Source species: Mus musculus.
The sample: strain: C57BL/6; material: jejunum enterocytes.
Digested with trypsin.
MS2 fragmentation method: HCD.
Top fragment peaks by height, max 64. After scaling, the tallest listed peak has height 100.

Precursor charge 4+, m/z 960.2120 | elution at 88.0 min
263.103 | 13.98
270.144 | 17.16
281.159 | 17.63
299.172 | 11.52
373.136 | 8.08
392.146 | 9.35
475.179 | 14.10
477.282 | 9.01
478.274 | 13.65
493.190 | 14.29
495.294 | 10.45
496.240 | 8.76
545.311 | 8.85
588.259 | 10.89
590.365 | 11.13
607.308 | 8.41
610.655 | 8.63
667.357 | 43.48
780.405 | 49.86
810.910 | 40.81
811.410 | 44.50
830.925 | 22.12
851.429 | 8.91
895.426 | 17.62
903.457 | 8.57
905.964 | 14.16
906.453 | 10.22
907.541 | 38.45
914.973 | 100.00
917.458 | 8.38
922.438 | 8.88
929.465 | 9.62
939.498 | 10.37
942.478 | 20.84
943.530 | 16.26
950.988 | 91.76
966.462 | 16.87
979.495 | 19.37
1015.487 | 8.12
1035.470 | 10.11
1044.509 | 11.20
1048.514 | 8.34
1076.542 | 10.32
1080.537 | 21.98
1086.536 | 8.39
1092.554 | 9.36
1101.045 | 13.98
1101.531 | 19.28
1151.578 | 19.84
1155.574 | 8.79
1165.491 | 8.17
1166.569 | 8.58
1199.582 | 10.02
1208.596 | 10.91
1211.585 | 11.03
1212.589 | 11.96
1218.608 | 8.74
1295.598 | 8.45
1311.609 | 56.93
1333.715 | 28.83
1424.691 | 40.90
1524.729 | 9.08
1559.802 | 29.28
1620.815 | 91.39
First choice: DFETLENWM(ox)LQTLNEEPATPEPEAEPPRAPELK (probable, 90%)
Theoretical neutral mass: 3836.8091 Da
Mass error: +2.5 ppm
Matched intensity: 38%
Protein match: Thioredoxin domain-containing protein 5 (Txndc5, Q91W90)
Residues: 142-174
Organism: Mus musculus
Measured neutral mass: 3836.819 Da
Peak identities:
263.103: b2
270.144: internal PAT
373.136: internal NEE
392.146: b3
475.179: b4-H2O
493.190: b4
496.240: internal PATPE
545.311: y10-H2O^2
588.259: b5-H2O
667.357: y12^2
780.405: y14^2
830.925: y15^2
905.964: y17-H2O^2
906.453: y17-NH3^2
907.541: y8
914.973: y17^2
979.495: y18^2
1101.045: y20^2
1199.582: y22-NH3^2
1333.715: y12
1559.802: y14